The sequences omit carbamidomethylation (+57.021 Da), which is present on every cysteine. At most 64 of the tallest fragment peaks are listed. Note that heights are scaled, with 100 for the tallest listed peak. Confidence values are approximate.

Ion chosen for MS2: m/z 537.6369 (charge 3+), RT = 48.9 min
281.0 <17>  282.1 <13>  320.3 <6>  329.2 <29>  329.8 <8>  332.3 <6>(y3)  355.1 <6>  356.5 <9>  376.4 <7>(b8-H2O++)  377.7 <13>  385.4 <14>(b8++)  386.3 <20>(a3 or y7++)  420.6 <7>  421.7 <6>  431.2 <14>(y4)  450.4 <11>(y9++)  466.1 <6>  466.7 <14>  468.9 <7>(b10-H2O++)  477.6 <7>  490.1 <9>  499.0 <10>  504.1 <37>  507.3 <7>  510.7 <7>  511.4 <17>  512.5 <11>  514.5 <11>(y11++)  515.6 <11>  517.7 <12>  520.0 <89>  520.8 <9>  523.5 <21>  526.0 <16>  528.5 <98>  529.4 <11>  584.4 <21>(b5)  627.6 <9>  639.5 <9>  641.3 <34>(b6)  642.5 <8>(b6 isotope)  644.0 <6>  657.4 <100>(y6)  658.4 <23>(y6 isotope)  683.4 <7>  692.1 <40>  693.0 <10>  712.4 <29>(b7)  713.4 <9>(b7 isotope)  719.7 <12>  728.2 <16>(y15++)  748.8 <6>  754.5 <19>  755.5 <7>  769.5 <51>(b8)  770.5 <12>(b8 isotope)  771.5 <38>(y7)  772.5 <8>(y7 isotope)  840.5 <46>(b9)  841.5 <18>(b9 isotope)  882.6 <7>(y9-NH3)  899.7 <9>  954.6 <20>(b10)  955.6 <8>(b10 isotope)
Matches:
1. [+43.0058]-LTRGLGAGANPEVGKK | 0.80
2. something unlisted | 0.20
Neutral mass: 1609.889 Da

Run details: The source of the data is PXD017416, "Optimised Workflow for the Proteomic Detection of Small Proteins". Species: Bacillus subtilis subsp. subtilis str. 168. Digestion of the proteins employed trypsin. Fragmentation method: CID. Low-resolution MS/MS; allow 0.5 m/z on fragment masses.